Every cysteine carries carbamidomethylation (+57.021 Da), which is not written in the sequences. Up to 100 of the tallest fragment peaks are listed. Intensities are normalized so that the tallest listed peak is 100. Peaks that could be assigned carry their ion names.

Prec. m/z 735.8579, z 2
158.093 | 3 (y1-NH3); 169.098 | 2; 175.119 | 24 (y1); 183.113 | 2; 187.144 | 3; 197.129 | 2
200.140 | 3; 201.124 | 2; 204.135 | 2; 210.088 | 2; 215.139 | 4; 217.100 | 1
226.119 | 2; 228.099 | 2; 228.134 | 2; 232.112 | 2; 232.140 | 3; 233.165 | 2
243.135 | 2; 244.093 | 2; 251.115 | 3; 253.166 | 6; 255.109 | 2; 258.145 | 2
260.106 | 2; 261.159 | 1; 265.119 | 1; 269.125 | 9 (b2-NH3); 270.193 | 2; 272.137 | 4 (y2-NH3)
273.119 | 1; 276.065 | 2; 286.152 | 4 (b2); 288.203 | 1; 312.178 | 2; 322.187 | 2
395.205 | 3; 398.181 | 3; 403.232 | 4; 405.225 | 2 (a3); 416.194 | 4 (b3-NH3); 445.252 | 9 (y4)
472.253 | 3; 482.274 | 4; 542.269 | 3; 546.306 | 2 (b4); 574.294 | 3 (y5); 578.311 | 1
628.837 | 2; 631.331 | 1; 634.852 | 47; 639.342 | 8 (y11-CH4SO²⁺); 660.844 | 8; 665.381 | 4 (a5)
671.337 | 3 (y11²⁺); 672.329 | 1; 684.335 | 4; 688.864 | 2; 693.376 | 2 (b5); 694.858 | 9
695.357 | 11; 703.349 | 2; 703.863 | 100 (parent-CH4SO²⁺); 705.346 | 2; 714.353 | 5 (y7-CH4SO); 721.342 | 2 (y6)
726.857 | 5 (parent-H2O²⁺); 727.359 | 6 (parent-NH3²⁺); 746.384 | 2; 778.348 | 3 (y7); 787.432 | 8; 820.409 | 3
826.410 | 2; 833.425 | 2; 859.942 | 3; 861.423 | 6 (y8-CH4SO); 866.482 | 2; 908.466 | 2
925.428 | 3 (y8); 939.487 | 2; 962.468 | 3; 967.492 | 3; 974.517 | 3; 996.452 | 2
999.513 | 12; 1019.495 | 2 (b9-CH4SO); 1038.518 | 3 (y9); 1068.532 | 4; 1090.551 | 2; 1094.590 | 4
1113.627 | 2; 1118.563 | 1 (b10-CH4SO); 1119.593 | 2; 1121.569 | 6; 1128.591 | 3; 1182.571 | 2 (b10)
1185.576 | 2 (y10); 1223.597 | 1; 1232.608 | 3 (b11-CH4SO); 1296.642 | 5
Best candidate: ERFLFGM(ox)EGVNR
P(correct): 0.90
Next best: none in contention
Modifications: oxidation on M7; Formula: C64H99N19O19S; Calculated monoisotopic mass: 1469.7085 Da; Explained intensity: 47%; Observed mass: 1469.701 Da; Residues the ladder does not order: G9-V10

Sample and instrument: The protease here was trypsin. MS/MS acquired on Q Exactive.